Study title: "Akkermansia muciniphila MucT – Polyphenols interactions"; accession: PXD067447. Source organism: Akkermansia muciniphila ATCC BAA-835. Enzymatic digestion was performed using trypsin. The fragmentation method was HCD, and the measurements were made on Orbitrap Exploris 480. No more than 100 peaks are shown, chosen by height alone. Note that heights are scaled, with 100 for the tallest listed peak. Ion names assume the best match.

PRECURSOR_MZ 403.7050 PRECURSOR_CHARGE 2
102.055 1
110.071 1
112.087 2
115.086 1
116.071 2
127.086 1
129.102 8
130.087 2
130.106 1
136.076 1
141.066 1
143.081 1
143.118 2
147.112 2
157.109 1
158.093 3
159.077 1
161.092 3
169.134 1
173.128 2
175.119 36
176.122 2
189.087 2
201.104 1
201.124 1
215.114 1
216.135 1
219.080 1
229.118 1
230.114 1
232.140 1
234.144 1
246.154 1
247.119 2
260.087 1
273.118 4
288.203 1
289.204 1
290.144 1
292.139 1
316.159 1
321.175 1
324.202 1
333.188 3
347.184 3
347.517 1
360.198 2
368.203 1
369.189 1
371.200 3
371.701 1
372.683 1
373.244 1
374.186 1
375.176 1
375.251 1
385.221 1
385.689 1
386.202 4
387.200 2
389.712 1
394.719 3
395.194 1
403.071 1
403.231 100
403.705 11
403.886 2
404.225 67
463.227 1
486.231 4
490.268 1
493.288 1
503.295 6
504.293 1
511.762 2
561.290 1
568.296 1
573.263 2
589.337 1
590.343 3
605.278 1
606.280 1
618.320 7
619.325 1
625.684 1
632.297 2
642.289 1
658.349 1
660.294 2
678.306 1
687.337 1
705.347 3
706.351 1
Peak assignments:
y1 175.119
y2 246.154
y3 333.188
y5 503.295
y6 618.320
y7 705.347
b2 189.087
b7 632.297
y1-H2O 157.109
y1-NH3 158.093
y3-NH3 316.159
y7-H2O 687.337
a2 161.092
p-NH3++ 395.194
p++ 403.705
SA-H2O internal 141.066
SA internal 159.077
IS-CO internal 173.128
IS internal 201.124
SDG internal 260.087
imm(R-NH3) 112.087
y1 iso1 176.122
y6 iso1 619.325
y7 iso1 706.351
Sequence: TSDGISAR (prob. 99%)
Monoisotopic mass: 805.3930 Da | Bond coverage: 6 of 7 | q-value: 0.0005 | Protein's organism: Akkermansia muciniphila | Neutral mass: 805.395 Da | Order not shown by the fragments: G4-I5